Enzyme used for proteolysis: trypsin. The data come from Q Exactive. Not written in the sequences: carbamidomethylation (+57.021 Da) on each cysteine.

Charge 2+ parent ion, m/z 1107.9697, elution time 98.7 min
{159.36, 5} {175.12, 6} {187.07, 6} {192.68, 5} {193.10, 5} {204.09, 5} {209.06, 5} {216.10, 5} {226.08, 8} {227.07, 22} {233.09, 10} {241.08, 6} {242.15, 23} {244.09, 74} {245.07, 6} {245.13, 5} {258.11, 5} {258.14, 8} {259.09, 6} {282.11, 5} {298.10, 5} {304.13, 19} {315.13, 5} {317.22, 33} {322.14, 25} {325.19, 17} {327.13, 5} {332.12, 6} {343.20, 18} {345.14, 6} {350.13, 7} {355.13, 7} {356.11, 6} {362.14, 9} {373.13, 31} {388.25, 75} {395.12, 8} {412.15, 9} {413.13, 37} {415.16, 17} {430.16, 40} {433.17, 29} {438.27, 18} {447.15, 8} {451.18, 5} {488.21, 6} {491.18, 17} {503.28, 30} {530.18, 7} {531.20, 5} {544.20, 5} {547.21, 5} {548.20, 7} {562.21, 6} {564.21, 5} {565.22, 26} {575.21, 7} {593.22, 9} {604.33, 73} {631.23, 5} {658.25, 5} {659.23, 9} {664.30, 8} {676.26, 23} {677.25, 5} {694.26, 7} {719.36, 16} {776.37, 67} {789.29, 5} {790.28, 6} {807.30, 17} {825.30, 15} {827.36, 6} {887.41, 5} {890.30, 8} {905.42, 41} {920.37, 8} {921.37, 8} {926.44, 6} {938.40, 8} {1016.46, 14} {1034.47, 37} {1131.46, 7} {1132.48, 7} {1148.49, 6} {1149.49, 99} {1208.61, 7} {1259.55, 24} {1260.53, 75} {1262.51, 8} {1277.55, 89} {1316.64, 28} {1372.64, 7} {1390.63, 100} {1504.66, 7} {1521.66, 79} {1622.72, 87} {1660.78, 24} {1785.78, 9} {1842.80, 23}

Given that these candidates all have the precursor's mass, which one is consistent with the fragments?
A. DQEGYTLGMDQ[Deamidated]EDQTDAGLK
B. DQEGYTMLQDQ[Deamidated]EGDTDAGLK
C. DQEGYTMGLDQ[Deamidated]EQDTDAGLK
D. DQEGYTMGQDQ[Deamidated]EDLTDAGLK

Answer: B

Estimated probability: 99%
Ions assigned: 187.07 is int. EG | 216.10 is a2+ | 226.08 is b2-H2O+ | 227.07 is b2-NH3+ | 233.09 is int. TM | 241.08 is int. Q[Deamidated]E-H2O | 242.15 is int. LQ | 244.09 is b2+ | 245.07 is int. DQ[Deamidated] | 245.13 is int. ML | 258.11 is int. QE | 259.09 is int. Q[Deamidated]E | 304.13 is int. GYT-H2O | 315.13 is int. QEG | 317.22 is y3+ | 322.14 is int. GYT | 332.12 is int. EGY-H2O | 345.14 is a3+ | 350.13 is int. EGY | 355.13 is b3-H2O+ | 356.11 is b3-NH3+ | 373.13 is b3+ | 388.25 is y4+ | 412.15 is b4-H2O+ | 413.13 is b4-NH3+ | 430.16 is b4+ | 488.21 is int. MLQD | 503.28 is y5+ | 565.22 is a5+ | 575.21 is b5-H2O+ | 593.22 is b5+ | 604.33 is y6+ | 676.26 is b6-H2O+ | 677.25 is b6-NH3+ | 694.26 is b6+ | 719.36 is y7+ | 776.37 is y8+ | 807.30 is b7-H2O+ | 825.30 is b7+ | 887.41 is y9-H2O+ | 905.42 is y9+ | 920.37 is b8-H2O+ | 921.37 is b8-NH3+ | 938.40 is b8+ | 1016.46 is y10-H2O+ | 1034.47 is y10+ | 1132.48 is y11-NH3+ | 1149.49 is y11+ | 1259.55 is y12-H2O+ | 1260.53 is y12-NH3+ | 1277.55 is y12+ | 1372.64 is y13-H2O+ | 1390.63 is y13+ | 1504.66 is y14-NH3+ | 1521.66 is y14+ | 1622.72 is y15+ | 1785.78 is y16+ | 1842.80 is y17+